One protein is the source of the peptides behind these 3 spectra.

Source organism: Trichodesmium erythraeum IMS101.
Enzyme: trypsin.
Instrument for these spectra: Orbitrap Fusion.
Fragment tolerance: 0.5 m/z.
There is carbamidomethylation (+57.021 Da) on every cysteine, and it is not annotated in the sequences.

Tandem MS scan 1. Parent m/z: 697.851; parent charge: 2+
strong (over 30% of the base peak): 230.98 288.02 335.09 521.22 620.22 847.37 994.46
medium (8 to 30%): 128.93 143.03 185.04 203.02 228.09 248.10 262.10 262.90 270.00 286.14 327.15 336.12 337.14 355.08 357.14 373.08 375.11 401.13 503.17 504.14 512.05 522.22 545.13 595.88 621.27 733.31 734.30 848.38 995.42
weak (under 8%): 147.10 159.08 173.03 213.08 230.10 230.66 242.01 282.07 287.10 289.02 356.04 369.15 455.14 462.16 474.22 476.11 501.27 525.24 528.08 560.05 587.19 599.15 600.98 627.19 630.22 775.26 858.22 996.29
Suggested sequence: DDGLFNIVWSTK [almost certain]
What each peak is:
* 128.93 = y1-H2O+
* 147.10 = y1+
* 159.08 = imm. W
* 203.02 = a2+
* 213.08 = b2-H2O+
* 230.10 = y2-H2O+
* 230.98 = b2+
* 248.10 = y2+
* 270.00 = b3-H2O+
* 288.02 = b3+
* 335.09 = y3+
* 373.08 = a4+
* 401.13 = b4+
* 503.17 = y4-H2O+
* 521.22 = y4+
* 522.22 = y4+ isotope
* 620.22 = y5+
* 621.27 = y5+ isotope
* 733.31 = y6+
* 734.30 = y6+ isotope
* 775.26 = b7+
* 847.37 = y7+
* 848.38 = y7+ isotope
* 994.46 = y8+
* 995.42 = y8+ isotope

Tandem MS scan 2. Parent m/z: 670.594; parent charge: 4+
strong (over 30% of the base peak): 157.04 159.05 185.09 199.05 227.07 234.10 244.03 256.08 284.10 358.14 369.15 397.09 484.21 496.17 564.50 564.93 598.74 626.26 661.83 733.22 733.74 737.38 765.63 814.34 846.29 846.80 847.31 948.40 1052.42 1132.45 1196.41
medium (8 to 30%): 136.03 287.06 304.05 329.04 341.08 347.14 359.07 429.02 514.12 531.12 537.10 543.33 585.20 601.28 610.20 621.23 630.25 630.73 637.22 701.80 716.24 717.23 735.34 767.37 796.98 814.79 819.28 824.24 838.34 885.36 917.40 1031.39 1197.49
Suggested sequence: IAAIGQTFDAPEGLVTM(+15.99)NVNHHISK [almost certain]
What each peak is:
* 157.04 = a2+
* 185.09 = b2+
* 234.10 = y2+
* 256.08 = b3+
* 347.14 = y3+
* 369.15 = b4+
* 484.21 = y4+
* 543.33 = b11++
* 564.93 = y15+++
* 598.74 = b12-H2O++ or y10++
* 621.23 = y5+
* 637.22 = b7-H2O+
* 733.22 = y13++
* 735.34 = y6+
* 846.80 = y15++
* 917.40 = b9+
* 948.40 = y8+
* 1196.41 = y10+
* 1197.49 = y10+ isotope

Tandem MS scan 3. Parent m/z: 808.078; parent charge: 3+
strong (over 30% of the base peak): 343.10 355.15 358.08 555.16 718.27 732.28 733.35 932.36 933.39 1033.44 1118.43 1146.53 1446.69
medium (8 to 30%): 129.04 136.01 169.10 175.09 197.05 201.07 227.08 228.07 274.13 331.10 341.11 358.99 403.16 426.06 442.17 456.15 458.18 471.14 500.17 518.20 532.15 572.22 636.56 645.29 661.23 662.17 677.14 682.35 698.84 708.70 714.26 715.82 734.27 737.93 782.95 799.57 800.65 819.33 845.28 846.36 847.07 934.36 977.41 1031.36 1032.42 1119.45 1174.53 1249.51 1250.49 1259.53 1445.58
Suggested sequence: STGITPEKYPVMSVSIAEEEVR [almost certain]
What each peak is:
* 136.01 = imm. Y
* 175.09 = y1+
* 228.07 = b3-H2O+
* 274.13 = y2+
* 331.10 = a4+ or y5++
* 341.11 = b4-H2O+
* 403.16 = y3+
* 442.17 = b5-H2O+
* 532.15 = y4+
* 661.23 = y5+
* 714.26 = y6-H2O+ or y13-H2O++
* 732.28 = y6+
* 733.35 = y6+ isotope
* 845.28 = y7+
* 932.36 = y8+
* 977.41 = b9+
* 1031.36 = y9+
* 1118.43 = y10+
* 1119.45 = y10+ isotope
* 1249.51 = y11+
* 1250.49 = y11+ isotope
* 1445.58 = y13+

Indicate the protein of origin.
Extracellular ligand-binding receptor (Tery_0130, Q11A49).

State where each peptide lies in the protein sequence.
STGITPEKYPVMSVSIAEEEVR (251-272), IAAIGQTFDAPEGLVTMNVNHHISK (346-370), DDGLFNIVWSTK (379-390).

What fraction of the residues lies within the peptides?
Of the 423 residues in the protein, the peptides cover 59, or 14%.